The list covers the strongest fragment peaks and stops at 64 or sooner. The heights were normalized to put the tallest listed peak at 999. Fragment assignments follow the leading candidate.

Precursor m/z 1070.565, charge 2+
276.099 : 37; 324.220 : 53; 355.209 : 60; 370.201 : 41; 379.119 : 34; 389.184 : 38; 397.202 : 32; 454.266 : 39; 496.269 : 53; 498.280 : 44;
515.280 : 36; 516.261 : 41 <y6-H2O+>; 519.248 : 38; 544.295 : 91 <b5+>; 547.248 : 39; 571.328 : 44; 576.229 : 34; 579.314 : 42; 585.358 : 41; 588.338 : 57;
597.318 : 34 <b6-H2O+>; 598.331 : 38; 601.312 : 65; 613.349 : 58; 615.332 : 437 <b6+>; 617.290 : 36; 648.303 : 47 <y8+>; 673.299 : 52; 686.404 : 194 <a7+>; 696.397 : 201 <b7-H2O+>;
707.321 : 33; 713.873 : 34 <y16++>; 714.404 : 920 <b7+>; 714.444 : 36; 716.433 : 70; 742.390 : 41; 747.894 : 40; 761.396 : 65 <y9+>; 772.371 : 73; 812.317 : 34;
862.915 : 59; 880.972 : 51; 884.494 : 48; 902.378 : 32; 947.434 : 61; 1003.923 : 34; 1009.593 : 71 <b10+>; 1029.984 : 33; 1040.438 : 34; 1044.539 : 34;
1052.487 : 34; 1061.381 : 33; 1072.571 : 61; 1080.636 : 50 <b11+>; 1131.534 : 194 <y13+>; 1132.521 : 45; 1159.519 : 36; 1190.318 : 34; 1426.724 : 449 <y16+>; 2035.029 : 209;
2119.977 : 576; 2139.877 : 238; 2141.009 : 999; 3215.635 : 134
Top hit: VTTLEAVPVVAPSDIGGGGGTSR (prob. 90%)
Chemical formula: C91H154N26O33
Theoretical neutral mass: 2139.1172 Da
Bond coverage: 7 of 22
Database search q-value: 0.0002
Neutral mass: 2139.115 Da

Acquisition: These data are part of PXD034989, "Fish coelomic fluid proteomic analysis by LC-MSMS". The digesting enzyme was trypsin. Tandem mass spectra were obtained on timsTOF Pro.